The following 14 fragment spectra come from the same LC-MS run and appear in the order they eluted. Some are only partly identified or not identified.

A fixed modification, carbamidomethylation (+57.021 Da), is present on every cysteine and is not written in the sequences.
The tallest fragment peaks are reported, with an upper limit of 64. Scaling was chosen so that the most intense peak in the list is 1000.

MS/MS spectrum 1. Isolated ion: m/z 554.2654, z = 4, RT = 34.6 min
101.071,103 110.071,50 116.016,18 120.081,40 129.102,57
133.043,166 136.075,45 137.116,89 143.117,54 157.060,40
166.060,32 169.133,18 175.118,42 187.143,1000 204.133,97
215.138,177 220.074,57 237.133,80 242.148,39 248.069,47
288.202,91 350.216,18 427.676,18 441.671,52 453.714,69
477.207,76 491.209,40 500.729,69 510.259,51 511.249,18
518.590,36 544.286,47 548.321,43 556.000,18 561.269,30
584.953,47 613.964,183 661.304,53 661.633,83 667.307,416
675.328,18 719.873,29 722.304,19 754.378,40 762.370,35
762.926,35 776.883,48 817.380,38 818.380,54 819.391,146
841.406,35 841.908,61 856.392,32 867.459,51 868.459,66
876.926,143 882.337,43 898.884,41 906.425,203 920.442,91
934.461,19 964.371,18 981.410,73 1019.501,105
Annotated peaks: y2 at 204.13, y7 at 762.37, y8 at 819.39, y9 at 906.43, y9 2+ at 453.71, y10 at 1019.50, y10 2+ at 510.26, y14 2+ at 776.88, y15 2+ at 841.41, y15 3+ at 561.27, y17 2+ at 920.44, y17 3+ at 613.96, y18 3+ at 667.31, y18 4+ at 500.73, b2 at 215.14, b16 3+ at 584.95, y1-H2O at 129.10, a2 at 187.14, int. CS-CO at 220.07, int. CS at 248.07, C(cam) immonium at 133.04, Y immonium at 136.08, y15 2+ isotope at 841.91
Assignment: TLCSAEDRYVLSGSGREEGK
Estimated confidence: almost certain
Could also be: none

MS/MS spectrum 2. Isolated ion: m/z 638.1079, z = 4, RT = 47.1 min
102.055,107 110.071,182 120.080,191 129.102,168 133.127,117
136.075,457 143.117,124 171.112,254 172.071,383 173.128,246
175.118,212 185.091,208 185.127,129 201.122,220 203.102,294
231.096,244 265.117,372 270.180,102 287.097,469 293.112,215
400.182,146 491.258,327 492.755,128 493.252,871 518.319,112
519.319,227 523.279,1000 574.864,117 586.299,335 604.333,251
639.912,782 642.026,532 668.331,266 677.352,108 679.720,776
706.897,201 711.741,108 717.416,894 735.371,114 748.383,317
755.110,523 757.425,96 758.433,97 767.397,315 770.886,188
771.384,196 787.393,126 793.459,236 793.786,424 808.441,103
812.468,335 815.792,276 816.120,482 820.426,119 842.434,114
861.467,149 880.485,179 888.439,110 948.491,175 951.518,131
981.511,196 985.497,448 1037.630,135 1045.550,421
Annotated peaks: y1 at 175.12, y7 at 808.44, y12 2+ at 706.90, y15 3+ at 604.33, y16 3+ at 642.03, y17 3+ at 679.72, y18 3+ at 717.42, y19 3+ at 755.11, y21 3+ at 812.47, b2 at 172.07, b3 at 287.10, b4 at 400.18, H immonium at 110.07
Assignment: NGDILLLNRQPTLHRPSIQAHR
Estimated confidence: almost certain
Could also be: none

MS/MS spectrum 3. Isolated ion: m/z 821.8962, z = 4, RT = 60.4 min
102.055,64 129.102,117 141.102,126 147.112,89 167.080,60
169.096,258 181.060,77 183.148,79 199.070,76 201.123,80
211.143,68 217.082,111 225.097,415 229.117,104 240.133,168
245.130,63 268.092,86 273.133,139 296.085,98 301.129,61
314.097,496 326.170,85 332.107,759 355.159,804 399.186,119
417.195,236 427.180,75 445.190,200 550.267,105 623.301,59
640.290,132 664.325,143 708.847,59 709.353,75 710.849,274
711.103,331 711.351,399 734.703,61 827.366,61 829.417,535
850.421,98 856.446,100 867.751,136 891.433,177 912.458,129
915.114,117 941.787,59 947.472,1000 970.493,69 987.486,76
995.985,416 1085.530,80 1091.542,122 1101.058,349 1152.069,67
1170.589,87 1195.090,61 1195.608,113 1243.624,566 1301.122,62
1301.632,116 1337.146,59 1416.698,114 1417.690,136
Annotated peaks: y1 at 147.11, y12 2+ at 623.30, y17 2+ at 947.47, y18 2+ at 995.99, y18 3+ at 664.33, y20 2+ at 1101.06, y22 2+ at 1195.09, y23 2+ at 1243.62, y23 3+ at 829.42, y24 2+ at 1301.12, y24 3+ at 867.75, y25 3+ at 891.43, y26 3+ at 915.11, b2 at 217.08, b3 at 332.11, b4 at 445.19, y1-H2O at 129.10, y7-H2O at 711.35, y11-NH3 2+ at 550.27, y18-NH3 2+ at 987.49, b2-H2O at 199.07, b3-H2O at 314.10, b4-H2O at 427.18, a1 at 102.06, a4 at 417.20, int. PA-CO at 141.10, int. PA at 169.10, int. LP-CO at 183.15, int. DL-CO at 201.12, int. LP at 211.14, int. DL at 229.12, int. PAA at 240.13, int. DLP at 326.17, int. PAAD at 355.16, y24 2+ isotope at 1301.63
Assignment: ESDLPAADPSTPIPLKYEDESSRGGPEGLEK
Estimated confidence: highly likely
Could also be: none

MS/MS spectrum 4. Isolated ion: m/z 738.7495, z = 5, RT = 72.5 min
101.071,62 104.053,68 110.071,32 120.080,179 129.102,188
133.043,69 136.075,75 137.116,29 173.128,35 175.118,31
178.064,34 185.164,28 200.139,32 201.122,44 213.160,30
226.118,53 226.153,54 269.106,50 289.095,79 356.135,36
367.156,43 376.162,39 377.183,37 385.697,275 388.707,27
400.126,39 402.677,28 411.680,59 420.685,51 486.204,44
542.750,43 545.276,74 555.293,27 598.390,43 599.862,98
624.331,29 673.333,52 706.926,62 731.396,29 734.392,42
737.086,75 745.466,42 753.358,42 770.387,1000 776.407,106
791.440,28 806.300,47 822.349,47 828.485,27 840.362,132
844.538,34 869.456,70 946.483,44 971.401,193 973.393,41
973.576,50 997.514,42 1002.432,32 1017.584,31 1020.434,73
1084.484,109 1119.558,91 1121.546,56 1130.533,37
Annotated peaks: y1 at 175.12, y5 at 545.28, y6 at 673.33, y7 at 770.39, y7 2+ at 385.70, y8 at 869.46, y9 at 997.51, b2 at 269.11, b3 at 356.14, b8 at 840.36, b8 2+ at 420.69, b9 at 971.40, b9 2+ at 486.20, b10 at 1084.48, b10 2+ at 542.75, b21 2+ at 1130.53, y7-NH3 at 753.36, y7-NH3 2+ at 377.18, b7-H2O 2+ at 376.16, b8-H2O at 822.35, b8-H2O 2+ at 411.68, int. TV-CO at 173.13, int. TV at 201.12, int. PQ at 226.12, int. CQ at 289.10, Q immonium at 101.07, M immonium at 104.05, H immonium at 110.07, F immonium at 120.08, C(cam) immonium at 133.04
Assignment: MHSPQTSAMLFTVDNEAGKITCLCQVPQNAANR
Estimated confidence: highly likely
Could also be: none

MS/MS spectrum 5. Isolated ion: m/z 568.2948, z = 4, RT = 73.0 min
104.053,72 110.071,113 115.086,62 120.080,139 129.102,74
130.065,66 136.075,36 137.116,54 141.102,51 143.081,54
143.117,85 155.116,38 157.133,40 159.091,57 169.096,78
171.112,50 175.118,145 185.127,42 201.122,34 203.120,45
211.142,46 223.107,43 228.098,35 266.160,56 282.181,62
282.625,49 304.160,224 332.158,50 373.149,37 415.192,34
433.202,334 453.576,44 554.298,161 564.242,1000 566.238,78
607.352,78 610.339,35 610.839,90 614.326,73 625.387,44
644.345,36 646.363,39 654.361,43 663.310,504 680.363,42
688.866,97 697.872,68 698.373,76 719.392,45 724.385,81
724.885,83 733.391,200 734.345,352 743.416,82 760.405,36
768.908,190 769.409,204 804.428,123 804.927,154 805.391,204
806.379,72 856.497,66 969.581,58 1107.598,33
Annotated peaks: y1 at 175.12, y2 at 304.16, y3 at 433.20, y4 at 564.24, y4 2+ at 282.63, y5 at 663.31, y5 2+ at 332.16, y6 at 734.35, y7 at 805.39, b2 at 266.16, b5 at 607.35, b5 3+ at 203.12, b9 at 1107.60, b9 2+ at 554.30, b10 2+ at 610.84, b11 2+ at 654.36, b12 2+ at 697.87, b13 2+ at 733.39, b14 2+ at 768.91, b15 2+ at 804.43, y3-H2O at 415.19, b12-H2O 2+ at 688.87, b13-H2O 2+ at 724.39, int. AA-CO at 115.09, int. AA at 143.08, int. AV-CO at 143.12, int. AL-CO at 157.13, int. AV at 171.11, int. AL at 185.13, int. LS at 201.12, int. DWA at 373.15, M immonium at 104.05, H immonium at 110.07, W immonium at 159.09, b12 2+ isotope at 698.37, b13-H2O 2+ isotope at 724.89, b14 2+ isotope at 769.41, b15 2+ isotope at 804.93
Assignment: HKDLIKDWALSSAAAVMEER
Estimated confidence: almost certain
Could also be: none

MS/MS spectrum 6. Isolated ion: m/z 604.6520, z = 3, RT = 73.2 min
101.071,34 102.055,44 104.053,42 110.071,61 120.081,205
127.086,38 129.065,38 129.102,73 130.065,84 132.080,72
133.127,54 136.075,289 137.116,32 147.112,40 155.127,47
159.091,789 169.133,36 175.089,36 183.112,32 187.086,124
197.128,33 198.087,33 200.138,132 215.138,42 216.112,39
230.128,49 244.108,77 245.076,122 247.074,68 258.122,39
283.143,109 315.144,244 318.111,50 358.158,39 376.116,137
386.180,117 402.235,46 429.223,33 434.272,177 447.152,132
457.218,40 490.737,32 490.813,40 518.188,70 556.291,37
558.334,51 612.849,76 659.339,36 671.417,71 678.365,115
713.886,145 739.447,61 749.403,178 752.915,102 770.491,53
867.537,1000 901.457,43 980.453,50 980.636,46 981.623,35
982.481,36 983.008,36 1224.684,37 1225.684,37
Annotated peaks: y1 at 147.11, y4 at 402.24, y5 at 558.33, y6 at 671.42, y7 at 770.49, y8 at 867.54, y8 2+ at 434.27, y9 2+ at 490.81, y11 at 1224.68, y11 2+ at 612.85, y12 2+ at 678.37, y13 2+ at 713.89, y14 2+ at 749.40, b2 at 129.07, b3 at 315.14, b4 at 386.18, b5 at 457.22, y1-H2O at 129.10, y2-H2O at 200.14, a2 at 101.07, a5 at 429.22, int. PV-CO at 169.13, int. PV at 197.13, int. GW-CO at 216.11, int. WA-CO at 230.13, int. GW at 244.11, int. DE at 245.08, int. MD at 247.07, int. WA at 258.12, int. AMD at 318.11, int. DEI at 358.16, int. MDE at 376.12, int. AMDE at 447.15, E immonium at 102.06, M immonium at 104.05, W immonium at 159.09, y11 isotope at 1225.68
Assignment: AGWAAMDEIPVLRPSAK
Estimated confidence: almost certain
Could also be: none

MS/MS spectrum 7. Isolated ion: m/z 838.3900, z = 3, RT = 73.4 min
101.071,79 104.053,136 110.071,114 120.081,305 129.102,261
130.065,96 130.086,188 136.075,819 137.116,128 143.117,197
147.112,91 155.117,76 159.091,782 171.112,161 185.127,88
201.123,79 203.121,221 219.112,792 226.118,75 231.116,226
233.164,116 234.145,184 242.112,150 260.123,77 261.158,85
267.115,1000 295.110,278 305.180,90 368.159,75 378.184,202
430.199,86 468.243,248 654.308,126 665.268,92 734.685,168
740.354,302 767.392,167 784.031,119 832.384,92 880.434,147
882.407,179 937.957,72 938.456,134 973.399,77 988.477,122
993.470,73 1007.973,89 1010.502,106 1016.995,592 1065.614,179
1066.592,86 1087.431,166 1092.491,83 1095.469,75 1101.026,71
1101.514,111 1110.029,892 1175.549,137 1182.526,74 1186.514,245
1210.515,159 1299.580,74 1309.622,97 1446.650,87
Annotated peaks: y1 at 147.11, y2 at 234.15, y3 at 305.18, y4 at 468.24, y6 at 654.31, y7 at 767.39, y8 at 882.41, y9 at 1010.50, y15 2+ at 880.43, y16 2+ at 937.96, y17 2+ at 988.48, y18 2+ at 1017.00, y19 2+ at 1110.03, y19 3+ at 740.35, y20 2+ at 1175.55, y20 3+ at 784.03, b2 at 295.11, y1-H2O at 129.10, y1-NH3 at 130.09, y18-H2O 2+ at 1007.97, y19-H2O 2+ at 1101.03, y19-NH3 2+ at 1101.51, a2 at 267.12, p-H2O 3+ at 832.38, int. LA at 185.13, int. SI at 201.12, M immonium at 104.05, Y immonium at 136.08, W immonium at 159.09, y16 2+ isotope at 938.46
Assignment: YMWGTDTYRESIKDLADYASK
Estimated confidence: almost certain
Could also be: none

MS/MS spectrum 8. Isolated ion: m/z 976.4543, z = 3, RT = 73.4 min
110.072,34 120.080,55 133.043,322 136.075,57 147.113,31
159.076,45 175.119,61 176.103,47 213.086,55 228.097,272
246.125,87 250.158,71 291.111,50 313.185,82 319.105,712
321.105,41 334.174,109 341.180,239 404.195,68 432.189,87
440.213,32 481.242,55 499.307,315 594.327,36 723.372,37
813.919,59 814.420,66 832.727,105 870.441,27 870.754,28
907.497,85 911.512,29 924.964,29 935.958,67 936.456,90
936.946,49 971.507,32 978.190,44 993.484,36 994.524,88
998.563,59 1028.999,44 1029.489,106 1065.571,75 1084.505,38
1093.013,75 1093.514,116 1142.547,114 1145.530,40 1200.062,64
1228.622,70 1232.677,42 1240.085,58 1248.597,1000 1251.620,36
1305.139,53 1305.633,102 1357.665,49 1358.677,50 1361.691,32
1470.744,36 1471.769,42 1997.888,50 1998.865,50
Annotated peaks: y1 at 175.12, y4 at 499.31, y4 2+ at 250.16, y14 2+ at 813.92, y16 2+ at 935.96, y18 2+ at 1029.00, y19 2+ at 1093.01, y20 2+ at 1142.55, y21 2+ at 1200.06, y22 2+ at 1248.60, y23 2+ at 1305.14, b2 at 159.08, b3 at 319.11, b4 at 432.19, y19-NH3 2+ at 1084.51, y22-NH3 2+ at 1240.09, a3 at 291.11, a4 at 404.20, int. PD at 213.09, int. LAQ at 313.19, int. PDVQ at 440.21, F immonium at 120.08, C(cam) immonium at 133.04, y14 2+ isotope at 814.42, y16 2+ isotope at 936.46, y19 2+ isotope at 1093.51, y23 2+ isotope at 1305.63
Assignment: TGCIPDVQADEDALAQQFEQPDPARR
Estimated confidence: highly likely
Could also be: none

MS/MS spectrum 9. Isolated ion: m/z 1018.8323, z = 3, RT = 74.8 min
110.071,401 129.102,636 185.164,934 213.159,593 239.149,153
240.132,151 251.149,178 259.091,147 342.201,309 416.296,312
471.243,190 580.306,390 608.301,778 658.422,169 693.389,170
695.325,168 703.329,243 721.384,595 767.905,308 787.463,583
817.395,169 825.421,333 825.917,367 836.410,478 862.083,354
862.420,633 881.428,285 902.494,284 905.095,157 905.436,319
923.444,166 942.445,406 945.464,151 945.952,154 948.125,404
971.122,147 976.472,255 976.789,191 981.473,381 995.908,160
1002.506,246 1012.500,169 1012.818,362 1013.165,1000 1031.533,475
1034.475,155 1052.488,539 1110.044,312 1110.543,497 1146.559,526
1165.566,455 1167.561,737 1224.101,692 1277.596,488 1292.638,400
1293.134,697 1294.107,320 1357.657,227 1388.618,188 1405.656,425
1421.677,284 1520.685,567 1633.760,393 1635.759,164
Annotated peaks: y3 at 416.30, y5 at 658.42, y6 at 787.46, y7 at 902.49, y8 at 1031.53, y9 at 1146.56, y10 at 1277.60, y11 at 1405.66, y11 2+ at 703.33, y12 at 1520.69, y13 at 1633.76, y13 2+ at 817.40, y14 2+ at 881.43, y15 2+ at 945.46, y18 2+ at 1110.04, y19 2+ at 1167.56, y20 2+ at 1224.10, y21 2+ at 1292.64, y22 3+ at 905.10, y23 2+ at 1421.68, b2 at 213.16, b3 at 342.20, b4 at 471.24, b5 at 608.30, b6 at 721.38, b7 at 836.41, b8 at 923.44, b9 at 1052.49, b10 at 1165.57, b13 2+ at 767.91, b14 2+ at 825.42, y1-H2O at 129.10, y11-NH3 at 1388.62, b8-H2O at 905.44, b9-H2O at 1034.48, a2 at 185.16, a5 at 580.31, a6 at 693.39, p-H2O 3+ at 1012.82, p-NH3 3+ at 1013.17, int. HL at 251.15, int. EE at 259.09, H immonium at 110.07, b14 2+ isotope at 825.92, y18 2+ isotope at 1110.54, y21 2+ isotope at 1293.13
Assignment: LVEEHLDSEIQKLDQMDEDELERLK
Estimated confidence: almost certain
Could also be: none

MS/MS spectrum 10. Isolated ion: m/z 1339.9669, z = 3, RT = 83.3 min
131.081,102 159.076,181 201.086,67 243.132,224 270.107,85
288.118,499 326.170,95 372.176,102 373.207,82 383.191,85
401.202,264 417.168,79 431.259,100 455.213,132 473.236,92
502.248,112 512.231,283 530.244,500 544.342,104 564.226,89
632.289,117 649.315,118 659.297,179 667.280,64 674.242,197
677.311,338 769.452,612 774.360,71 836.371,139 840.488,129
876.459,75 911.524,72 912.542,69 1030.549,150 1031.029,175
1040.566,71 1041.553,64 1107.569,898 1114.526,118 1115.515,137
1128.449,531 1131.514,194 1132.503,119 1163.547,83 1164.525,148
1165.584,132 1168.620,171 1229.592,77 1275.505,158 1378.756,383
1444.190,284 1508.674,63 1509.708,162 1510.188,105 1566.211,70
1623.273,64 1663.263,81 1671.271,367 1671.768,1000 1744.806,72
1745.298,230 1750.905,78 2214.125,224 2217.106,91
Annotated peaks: y4 at 431.26, y5 at 544.34, y8 at 769.45, y9 at 840.49, y10 at 911.52, y11 at 1040.57, y13 at 1168.62, y15 at 1378.76, y18 at 1750.91, y23 at 2214.13, y23 2+ at 1107.57, y30 2+ at 1444.19, y32 2+ at 1566.21, y34 2+ at 1671.27, y35 2+ at 1744.81, b2 at 159.08, b3 at 288.12, b4 at 401.20, b5 at 530.24, b6 at 677.31, b7 at 774.36, b10 at 1131.51, b3-H2O at 270.11, b4-H2O at 383.19, b5-H2O at 512.23, b6-H2O at 659.30, a2 at 131.08, a4 at 373.21, a5 at 502.25, a6 at 649.32, int. AE at 201.09, int. EL at 243.13, int. PLD at 326.17, int. ELE at 372.18, int. PLDE at 455.21, int. FPLD at 473.24, y34 2+ isotope at 1671.77, y35 2+ isotope at 1745.30
Assignment: SAELEFPLDEPDSMGADPGPPDEKDPLGAEAAPGALGQVK
Estimated confidence: highly likely
Could also be: none

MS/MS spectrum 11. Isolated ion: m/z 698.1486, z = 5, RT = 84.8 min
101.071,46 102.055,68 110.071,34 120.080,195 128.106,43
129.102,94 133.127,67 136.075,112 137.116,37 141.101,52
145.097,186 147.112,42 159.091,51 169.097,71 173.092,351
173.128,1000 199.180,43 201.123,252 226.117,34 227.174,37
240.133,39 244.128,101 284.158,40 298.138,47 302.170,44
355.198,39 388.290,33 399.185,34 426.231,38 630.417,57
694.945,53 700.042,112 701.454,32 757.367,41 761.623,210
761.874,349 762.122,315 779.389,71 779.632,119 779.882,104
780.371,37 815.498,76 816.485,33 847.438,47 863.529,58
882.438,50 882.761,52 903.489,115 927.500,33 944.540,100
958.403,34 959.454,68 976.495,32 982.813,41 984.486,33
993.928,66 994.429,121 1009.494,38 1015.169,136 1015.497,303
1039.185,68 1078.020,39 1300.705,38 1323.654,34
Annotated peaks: y1 at 147.11, y3 at 388.29, y5 at 630.42, y6 at 701.45, y7 at 815.50, y8 at 944.54, y12 at 1300.71, y17 2+ at 984.49, y22 3+ at 882.44, y25 3+ at 982.81, y26 3+ at 1015.17, b2 at 201.12, b3 at 302.17, y1-H2O at 129.10, b3-H2O at 284.16, b4-H2O at 355.20, b5-H2O at 426.23, a2 at 173.13, int. TAA-H2O at 226.12, int. AAP at 240.13, int. TAA at 244.13, int. PAE at 298.14, int. PAET at 399.19, Q immonium at 101.07, E immonium at 102.06, H immonium at 110.07, F immonium at 120.08, Y immonium at 136.08, W immonium at 159.09, y26 3+ isotope at 1015.50
Assignment: SITAAPAETPHEKWFQDNYGDAIENALEKLK
Estimated confidence: highly likely
Could also be: none

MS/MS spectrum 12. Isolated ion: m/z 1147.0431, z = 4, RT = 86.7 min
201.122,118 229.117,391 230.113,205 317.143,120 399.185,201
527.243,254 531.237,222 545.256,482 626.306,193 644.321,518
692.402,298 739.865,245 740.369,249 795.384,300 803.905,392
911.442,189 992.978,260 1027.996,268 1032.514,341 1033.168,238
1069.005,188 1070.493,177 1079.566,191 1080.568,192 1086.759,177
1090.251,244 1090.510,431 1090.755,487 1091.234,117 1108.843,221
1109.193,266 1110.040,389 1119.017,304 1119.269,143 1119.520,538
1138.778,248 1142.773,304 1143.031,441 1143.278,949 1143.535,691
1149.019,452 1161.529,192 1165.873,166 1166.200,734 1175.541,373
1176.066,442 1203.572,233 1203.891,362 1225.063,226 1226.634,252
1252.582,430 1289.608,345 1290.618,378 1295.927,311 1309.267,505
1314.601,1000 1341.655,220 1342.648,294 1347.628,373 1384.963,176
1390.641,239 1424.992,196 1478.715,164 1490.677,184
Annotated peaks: y6 at 692.40, y10 at 1079.57, y11 at 1226.63, y12 at 1341.66, y13 at 1478.72, y13 2+ at 739.87, y14 2+ at 803.91, y18 2+ at 1028.00, y27 3+ at 1070.49, y30 3+ at 1165.87, y31 3+ at 1203.57, y32 3+ at 1252.58, y34 3+ at 1314.60, b2 at 229.12, b5 at 545.26, b6 at 644.32, b20 2+ at 1119.02, b35 3+ at 1347.63, y14-NH3 2+ at 795.38, b4-H2O at 399.19, b5-H2O at 527.24, b6-H2O at 626.31, b20-H2O 2+ at 1110.04, b21-H2O 2+ at 1175.54, b21-NH3 2+ at 1176.07, a2 at 201.12, p-NH3 4+ at 1142.77, int. TQ at 230.11, int. STQ at 317.14, y13 2+ isotope at 740.37, y10 isotope at 1080.57, b20 2+ isotope at 1119.52, p-NH3 4+ isotope at 1143.03, p-NH3 4+ 2nd isotope at 1143.28, p-NH3 4+ 3rd isotope at 1143.54, y12 isotope at 1342.65
Assignment: LDSTQVGEFLGDNDKFNKEVMYAYVDQHDFSGKDFVSALR
Estimated confidence: highly likely
Could also be: none

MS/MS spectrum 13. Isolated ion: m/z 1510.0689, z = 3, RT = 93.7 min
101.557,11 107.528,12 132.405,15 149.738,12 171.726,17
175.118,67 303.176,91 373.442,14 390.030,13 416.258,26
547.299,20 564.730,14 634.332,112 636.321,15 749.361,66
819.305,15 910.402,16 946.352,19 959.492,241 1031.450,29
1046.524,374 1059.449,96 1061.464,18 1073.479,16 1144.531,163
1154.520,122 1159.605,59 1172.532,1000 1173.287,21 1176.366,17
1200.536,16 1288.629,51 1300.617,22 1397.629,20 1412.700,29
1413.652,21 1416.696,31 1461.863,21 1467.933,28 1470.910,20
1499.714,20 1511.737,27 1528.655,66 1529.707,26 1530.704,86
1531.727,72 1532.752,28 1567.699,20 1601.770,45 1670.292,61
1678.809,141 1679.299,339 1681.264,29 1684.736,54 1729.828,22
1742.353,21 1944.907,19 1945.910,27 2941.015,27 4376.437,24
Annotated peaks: y1 at 175.12, y2 at 303.18, y3 at 416.26, y4 at 547.30, y5 at 634.33, y6 at 749.36, y8 at 959.49, y9 at 1046.52, y10 at 1159.61, y12 at 1416.70, y14 at 1601.77, y15 at 1729.83, y17 at 1944.91, y31 2+ at 1678.81, b7 at 946.35, b8 at 1059.45, b9 at 1172.53, b11 at 1397.63, b27 2+ at 1499.71, y11-NH3 2+ at 636.32, y31-NH3 2+ at 1670.29, b9-H2O at 1154.52, b13-H2O at 1567.70, a8 at 1031.45, a9 at 1144.53, y31 2+ isotope at 1679.30, y17 isotope at 1945.91
Assignment: ENCREEQLIPQMGVTSSGLNQVLSQQANQEISPLDSMIQR
Estimated confidence: highly likely
Could also be: none

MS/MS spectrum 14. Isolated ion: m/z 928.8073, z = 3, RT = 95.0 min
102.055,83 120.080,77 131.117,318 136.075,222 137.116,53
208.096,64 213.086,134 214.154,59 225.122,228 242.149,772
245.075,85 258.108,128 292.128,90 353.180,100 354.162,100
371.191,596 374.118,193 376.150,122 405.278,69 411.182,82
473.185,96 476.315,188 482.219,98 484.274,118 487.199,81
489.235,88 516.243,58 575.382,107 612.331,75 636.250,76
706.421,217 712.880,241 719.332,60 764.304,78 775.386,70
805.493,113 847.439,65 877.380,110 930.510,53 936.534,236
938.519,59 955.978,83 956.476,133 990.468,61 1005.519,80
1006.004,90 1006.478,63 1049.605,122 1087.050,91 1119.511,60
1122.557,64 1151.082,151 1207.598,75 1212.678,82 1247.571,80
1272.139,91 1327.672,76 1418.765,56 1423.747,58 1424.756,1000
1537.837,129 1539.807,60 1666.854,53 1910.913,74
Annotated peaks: y9 at 1049.61, y11 at 1327.67, y12 2+ at 712.88, y13 at 1537.84, y14 at 1666.85, y16 at 1910.91, y16 2+ at 955.98, y17 2+ at 1005.52, y18 2+ at 1087.05, y19 2+ at 1122.56, y20 2+ at 1151.08, y21 2+ at 1207.60, y22 2+ at 1272.14, b2 at 242.15, b3 at 371.19, b4 at 484.27, b6 at 612.33, b7 at 775.39, b11 at 1247.57, b2-NH3 at 225.12, b3-H2O at 353.18, b3-NH3 at 354.16, a2 at 214.15, int. PD at 213.09, int. DE at 245.08, int. QE at 258.11, int. GAY at 292.13, int. DEE at 374.12, int. PDY at 376.15, int. VDEE at 473.19, int. LPDY at 489.24, E immonium at 102.06, Y immonium at 136.08, y16 2+ isotope at 956.48
Assignment: LQELGAYVDEELPDYIMVM(ox)VANKK
Estimated confidence: about even
Could also be: LQELGAYVDEELPDYIM(ox)VMVANKK - less likely

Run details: The sample analysed here came from Homo sapiens. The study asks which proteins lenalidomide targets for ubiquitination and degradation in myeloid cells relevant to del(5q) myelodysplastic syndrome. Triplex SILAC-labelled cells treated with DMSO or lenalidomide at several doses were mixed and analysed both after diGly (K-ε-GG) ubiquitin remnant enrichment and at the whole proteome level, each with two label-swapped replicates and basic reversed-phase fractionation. Conditions of this sample: extract: whole proteome; method: triplex SILAC (light/medium/heavy), basic reversed-phase fractionation, Q Exactive; silac mix: light lenalidomide 1 uM, medium lenalidomide 10 uM, heavy DMSO; fraction: 17. Proteolytic enzyme: trypsin. Fragmentation technique: HCD.